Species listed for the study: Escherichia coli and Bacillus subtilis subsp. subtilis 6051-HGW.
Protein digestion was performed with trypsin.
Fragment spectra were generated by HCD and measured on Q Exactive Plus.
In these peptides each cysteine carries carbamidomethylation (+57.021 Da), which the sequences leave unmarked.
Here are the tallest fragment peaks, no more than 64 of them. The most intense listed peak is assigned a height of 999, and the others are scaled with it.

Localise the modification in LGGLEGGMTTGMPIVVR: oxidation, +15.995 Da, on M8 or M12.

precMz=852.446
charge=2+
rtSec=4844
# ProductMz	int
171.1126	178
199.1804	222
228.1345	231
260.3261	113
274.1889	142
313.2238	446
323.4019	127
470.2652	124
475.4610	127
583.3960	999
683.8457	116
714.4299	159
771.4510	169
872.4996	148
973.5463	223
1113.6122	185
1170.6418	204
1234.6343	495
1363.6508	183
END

Answer: M8 (LGGLEGGM(ox)TTGMPIVVR). y6 at 714.4299, y7 at 771.4510 and y9 at 973.5463 can be explained by M8 but not by M12.

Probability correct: 0.99
Fragment matches: y2 = 274.1889; y5 = 583.3960; y6 = 714.4299; y7 = 771.4510; y8 = 872.4996; y9 = 973.5463; y12 = 1234.6343; y13 = 1363.6508; b2 = 171.1126; b3 = 228.1345; b5 = 470.2652; y11-CH4SO = 1113.6122